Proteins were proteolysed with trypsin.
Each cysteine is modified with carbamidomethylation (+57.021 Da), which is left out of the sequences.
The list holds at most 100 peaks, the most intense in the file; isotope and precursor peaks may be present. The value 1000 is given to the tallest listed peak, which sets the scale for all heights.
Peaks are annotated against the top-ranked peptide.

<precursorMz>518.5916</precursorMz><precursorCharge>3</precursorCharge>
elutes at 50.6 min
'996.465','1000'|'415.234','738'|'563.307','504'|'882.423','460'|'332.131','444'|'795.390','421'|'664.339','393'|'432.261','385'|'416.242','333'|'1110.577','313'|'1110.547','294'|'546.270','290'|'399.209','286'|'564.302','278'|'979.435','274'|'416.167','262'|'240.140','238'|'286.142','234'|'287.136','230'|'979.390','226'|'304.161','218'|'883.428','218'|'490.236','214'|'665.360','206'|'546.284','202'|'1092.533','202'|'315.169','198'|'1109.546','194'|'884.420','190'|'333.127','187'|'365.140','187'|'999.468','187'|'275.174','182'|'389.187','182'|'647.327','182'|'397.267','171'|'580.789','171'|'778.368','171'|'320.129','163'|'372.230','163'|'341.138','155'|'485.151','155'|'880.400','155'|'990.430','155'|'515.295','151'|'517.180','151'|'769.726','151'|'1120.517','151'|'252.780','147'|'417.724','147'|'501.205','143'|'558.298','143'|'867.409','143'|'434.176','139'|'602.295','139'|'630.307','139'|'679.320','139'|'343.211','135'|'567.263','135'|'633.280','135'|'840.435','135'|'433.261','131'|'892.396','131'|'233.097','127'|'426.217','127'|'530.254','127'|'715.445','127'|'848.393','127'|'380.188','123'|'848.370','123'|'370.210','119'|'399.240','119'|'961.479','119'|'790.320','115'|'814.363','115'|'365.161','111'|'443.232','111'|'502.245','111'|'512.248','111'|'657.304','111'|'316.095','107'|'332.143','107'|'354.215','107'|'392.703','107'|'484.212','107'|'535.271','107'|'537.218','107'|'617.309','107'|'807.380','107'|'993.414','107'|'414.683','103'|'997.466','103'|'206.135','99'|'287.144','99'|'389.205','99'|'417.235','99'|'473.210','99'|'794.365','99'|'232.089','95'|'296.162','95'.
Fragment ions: a2+ (233.097), y2-NH3+ (287.136), y2+ (304.161), int(INS) (315.169), int(SMT) (320.129), b3+ (332.131), y6-H2O++ (389.187), y3-NH3+ (415.234), y3-NH3+ 13C (416.242), y3+ (432.261), y3+ 13C (433.261), int(NSMT) (434.176), int(TMKE) (490.236), y4-NH3+ (546.270), b5+ (558.298), y4+ (563.307), y11++ (647.327), y5+ (664.339), y6-NH3+ (778.368), y6+ (795.390), y7+ (882.423), y7+ 13C (883.428), y8-NH3+ (979.435), y8+ (996.465), y8+ 13C (997.466), y9-NH3+ (1092.533), y9+ (1109.546)
ID: MEAIINSMTMKER
Assignment confidence: confident
Other possibilities: nothing close
Modifications: none | Monoisotopic mass: 1552.7412 Da | Mass error: +7.6 ppm | Intensity explained: 43% | Backbone bonds with an ion: 10 of 12 | Residues the ladder does not order: M1-E2, E12-R13